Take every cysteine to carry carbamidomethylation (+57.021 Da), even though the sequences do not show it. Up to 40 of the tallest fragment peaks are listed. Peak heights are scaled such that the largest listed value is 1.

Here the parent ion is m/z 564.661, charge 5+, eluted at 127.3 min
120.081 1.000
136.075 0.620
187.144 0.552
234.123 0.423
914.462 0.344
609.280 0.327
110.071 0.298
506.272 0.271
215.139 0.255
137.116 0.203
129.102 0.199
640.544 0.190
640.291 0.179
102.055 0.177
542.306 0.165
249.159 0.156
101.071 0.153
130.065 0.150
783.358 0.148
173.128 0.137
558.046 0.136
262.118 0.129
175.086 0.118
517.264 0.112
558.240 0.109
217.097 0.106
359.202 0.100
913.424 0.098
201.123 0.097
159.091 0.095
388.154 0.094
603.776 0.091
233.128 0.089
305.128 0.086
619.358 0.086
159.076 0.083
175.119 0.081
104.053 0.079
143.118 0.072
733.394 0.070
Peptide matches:
* NFFERDGQPYCEKDYHNLFSPR (90%)
Modified residues: only the fixed ones
Chemical formula: C126H175N35O38S
Calculated monoisotopic mass: 2818.2558 Da
Backbone bonds with an ion: 9 of 21
Protein's organism: Homo sapiens
Observed mass: 2818.269 Da
Stretches of unproven order: N1-F2, F3-Q8, P9-Y10, C11-D14, Y15-H16, S20-P21
Explained peaks:
120.081 1.000 <Imm-F>
136.075 0.620 <Imm-Y>
187.144 0.552 <none>
234.123 0.423 <a2>
914.462 0.344 <none>
609.280 0.327 <y14 3+>
110.071 0.298 <Imm-H>
506.272 0.271 <y4>
215.139 0.255 <none>
137.116 0.203 <none>
129.102 0.199 <none>
640.544 0.190 <none>
640.291 0.179 <none>
102.055 0.177 <Imm-E>
542.306 0.165 <none>
249.159 0.156 <none>
101.071 0.153 <Imm-Q>
130.065 0.150 <none>
783.358 0.148 <y12 2+>
173.128 0.137 <none>
558.046 0.136 <none>
262.118 0.129 <b2>
175.086 0.118 <none>
517.264 0.112 <y8 2+>
558.240 0.109 <none>
217.097 0.106 <none>
359.202 0.100 <y3>
913.424 0.098 <y14 2+>
201.123 0.097 <none>
159.091 0.095 <none>
388.154 0.094 <none>
603.776 0.091 <none>
233.128 0.089 <none>
305.128 0.086 <none>
619.358 0.086 <y5>
159.076 0.083 <none>
175.119 0.081 <y1>
104.053 0.079 <none>
143.118 0.072 <none>
733.394 0.070 <y6>

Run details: Sample source (organism): Homo sapiens. Sample conditions: material: prostate tissue (FFPE radical prostatectomy); extract: whole cell protein extract, SAX fractionated; method: Super-SILAC spike-in reference, Q Exactive. The digest was prepared with trypsin. The peptide ions were fragmented by HCD.